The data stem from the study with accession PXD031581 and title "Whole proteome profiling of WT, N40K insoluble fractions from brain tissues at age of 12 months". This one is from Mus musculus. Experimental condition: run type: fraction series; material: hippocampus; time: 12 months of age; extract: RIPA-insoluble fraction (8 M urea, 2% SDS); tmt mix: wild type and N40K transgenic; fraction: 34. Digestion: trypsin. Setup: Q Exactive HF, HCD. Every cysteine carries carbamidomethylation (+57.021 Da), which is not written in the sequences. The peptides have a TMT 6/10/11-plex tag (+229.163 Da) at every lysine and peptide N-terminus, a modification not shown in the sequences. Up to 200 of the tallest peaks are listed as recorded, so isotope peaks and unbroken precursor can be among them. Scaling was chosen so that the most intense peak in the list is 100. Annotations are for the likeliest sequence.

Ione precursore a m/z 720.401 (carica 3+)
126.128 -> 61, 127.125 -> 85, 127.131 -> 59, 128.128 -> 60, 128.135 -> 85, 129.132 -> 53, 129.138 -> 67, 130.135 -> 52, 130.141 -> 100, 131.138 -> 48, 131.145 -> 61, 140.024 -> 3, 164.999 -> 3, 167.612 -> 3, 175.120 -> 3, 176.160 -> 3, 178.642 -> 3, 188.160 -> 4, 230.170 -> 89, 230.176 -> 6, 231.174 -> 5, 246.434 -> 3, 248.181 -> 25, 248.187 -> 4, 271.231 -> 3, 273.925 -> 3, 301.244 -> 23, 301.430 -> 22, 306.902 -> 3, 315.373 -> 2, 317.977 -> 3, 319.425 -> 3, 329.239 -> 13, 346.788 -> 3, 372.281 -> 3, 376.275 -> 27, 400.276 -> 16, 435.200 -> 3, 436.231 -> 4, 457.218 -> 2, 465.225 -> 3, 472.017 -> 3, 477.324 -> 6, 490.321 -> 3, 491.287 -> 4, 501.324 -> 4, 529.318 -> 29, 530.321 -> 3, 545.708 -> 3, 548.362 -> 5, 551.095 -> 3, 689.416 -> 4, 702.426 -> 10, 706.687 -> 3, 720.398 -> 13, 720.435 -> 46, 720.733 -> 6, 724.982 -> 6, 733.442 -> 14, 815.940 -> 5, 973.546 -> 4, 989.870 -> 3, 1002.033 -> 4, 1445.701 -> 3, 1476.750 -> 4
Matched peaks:
mz,ion
376.275,y1
477.324,y2
548.362,y3
733.442,y5
815.940,y13++
329.239,b1
400.276,b2
529.318,b3
491.287,b7++
301.244,a1
372.281,a2
501.324,a3
720.398,prec+++
230.170,whole tag
126.128,reporter ion
127.125,reporter ion
127.131,reporter ion
128.128,reporter ion
128.135,reporter ion
129.132,reporter ion
129.138,reporter ion
130.135,reporter ion
130.141,reporter ion
131.138,reporter ion
131.145,reporter ion
231.174,whole tag M+1
530.321,b3 M+1
720.733,prec+++ M+1
Likeliest peptide: VAEPAQREQSTGQATK (prob. 99%)
Elemental formula: C85[13C]8H157N25[15N]2O31 | Monoisotopic mass: 2158.1748 Da | Explained intensity: 83% | Cleavages seen: 8 of 15 | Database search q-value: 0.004 | Source protein: Copine-6 (Cpne6, Q9Z140) | Taxon: Mus musculus | Measured neutral mass: 2158.181 Da